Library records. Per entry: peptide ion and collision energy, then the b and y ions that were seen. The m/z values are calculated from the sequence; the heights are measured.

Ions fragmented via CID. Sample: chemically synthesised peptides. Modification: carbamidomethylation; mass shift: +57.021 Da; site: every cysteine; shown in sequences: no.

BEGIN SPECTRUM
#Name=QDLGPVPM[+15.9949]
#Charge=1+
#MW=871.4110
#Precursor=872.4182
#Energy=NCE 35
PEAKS
{263.11, 240} (y2)
{414.20, 30} (b4)
{459.23, 110} (y4)
{511.25, 20} (b5)
{516.25, 160} (y5)
{610.32, 999} (b6)
{629.33, 160} (y6)
{707.37, 150} (b7)
{744.36, 30} (y7)
END SPECTRUM

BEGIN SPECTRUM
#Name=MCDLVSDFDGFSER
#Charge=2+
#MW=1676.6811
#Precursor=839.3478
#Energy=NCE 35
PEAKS
{292.08, 30} (b2)
{391.19, 100} (y3)
{407.11, 130} (b3)
{520.19, 130} (b4)
{538.26, 30} (y4)
{595.28, 130} (y5)
{619.26, 220} (b5)
{706.29, 40} (b6)
{710.31, 110} (y6)
{773.83, 20} (y13^2)
{821.32, 160} (b7)
{857.38, 120} (y7)
{968.39, 40} (b8)
{972.41, 190} (y8)
{1059.44, 999} (y9)
{1083.41, 80} (b9)
{1140.43, 30} (b10)
{1158.51, 270} (y10)
{1271.59, 50} (y11)
{1287.50, 90} (b11)
{1374.53, 10} (b12)
{1386.62, 140} (y12)
{1503.58, 20} (b13)
END SPECTRUM

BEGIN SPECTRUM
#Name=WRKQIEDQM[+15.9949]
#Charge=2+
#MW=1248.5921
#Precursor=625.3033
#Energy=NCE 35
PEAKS
{294.11, 210} (y2)
{343.19, 140} (b2)
{409.14, 100} (y3)
{421.24, 40} (b6^2)
{471.28, 130} (b3)
{478.75, 230} (b7^2)
{532.26, 20} (y8^2)
{538.18, 70} (y4)
{542.78, 310} (b8^2)
{599.34, 220} (b4)
{651.27, 80} (y5)
{712.43, 310} (b5)
{779.32, 40} (y6)
{841.47, 310} (b6)
{907.42, 90} (y7)
{956.49, 999} (b7)
{1084.55, 140} (b8)
END SPECTRUM

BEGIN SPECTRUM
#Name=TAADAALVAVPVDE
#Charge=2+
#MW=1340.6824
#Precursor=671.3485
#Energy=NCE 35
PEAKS
{263.09, 20} (y2)
{459.21, 999} (y4)
{501.23, 30} (b6)
{558.28, 210} (y5)
{614.31, 190} (b7)
{629.31, 360} (y6)
{713.38, 360} (b8)
{728.38, 220} (y7)
{784.42, 200} (b9)
{841.47, 40} (y8)
{883.49, 979} (b10)
{1079.61, 40} (b12)
{1194.64, 20} (b13)
END SPECTRUM